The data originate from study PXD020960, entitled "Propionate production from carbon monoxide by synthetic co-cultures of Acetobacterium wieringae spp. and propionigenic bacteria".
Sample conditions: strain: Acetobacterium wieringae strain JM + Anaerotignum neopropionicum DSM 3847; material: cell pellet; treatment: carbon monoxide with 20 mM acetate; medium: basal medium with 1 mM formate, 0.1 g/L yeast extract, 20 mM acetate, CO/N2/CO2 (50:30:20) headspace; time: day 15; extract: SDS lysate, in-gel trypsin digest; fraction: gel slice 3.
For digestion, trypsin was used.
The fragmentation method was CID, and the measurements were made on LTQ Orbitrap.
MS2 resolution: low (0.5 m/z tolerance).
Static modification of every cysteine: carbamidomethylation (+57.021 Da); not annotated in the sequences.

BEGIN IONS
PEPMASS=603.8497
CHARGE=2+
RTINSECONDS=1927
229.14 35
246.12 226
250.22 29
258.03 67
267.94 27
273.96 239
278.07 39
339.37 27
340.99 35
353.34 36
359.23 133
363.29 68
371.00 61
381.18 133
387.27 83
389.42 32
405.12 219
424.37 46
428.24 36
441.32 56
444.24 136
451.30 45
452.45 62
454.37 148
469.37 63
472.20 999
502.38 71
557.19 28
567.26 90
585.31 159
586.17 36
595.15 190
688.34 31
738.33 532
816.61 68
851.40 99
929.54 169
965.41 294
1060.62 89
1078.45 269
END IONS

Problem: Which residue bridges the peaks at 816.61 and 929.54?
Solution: Observed difference: 112.93. Matching residue: leucine or isoleucine (L/I). Residue mass: 113.08.

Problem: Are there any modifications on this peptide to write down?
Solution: None to report.

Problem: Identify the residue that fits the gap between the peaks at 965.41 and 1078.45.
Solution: The two peaks differ by 113.04; this matches leucine or isoleucine (L/I), residue mass 113.08.

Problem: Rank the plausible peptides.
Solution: KLNIPSYIMK
Confidence in the match: 99%

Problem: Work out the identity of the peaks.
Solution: y2 = 278.07 | b3-NH3 = 339.37 | a4 = 441.32 | b4-H2O = 451.30 | b4-NH3 = 452.45 | b4 = 469.37 | precursor-H2O^2+ = 595.15 | y6 = 738.33 | b7 = 816.61 | y7 = 851.40 | b8 = 929.54 | y8 = 965.41 | b9 = 1060.62 | y9 = 1078.45

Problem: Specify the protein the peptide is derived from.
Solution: Small ribosomal subunit protein uS4 (rpsD, A0A1F2PLW5, Acetobacterium wieringae), residues 132 to 141.

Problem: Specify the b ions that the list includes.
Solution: b4, b7, b8 and b9.

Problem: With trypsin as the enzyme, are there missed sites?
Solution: The enzyme failed to cut after K1, giving a count of 1.

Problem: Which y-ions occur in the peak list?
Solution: y2, y6, y7, y8 and y9.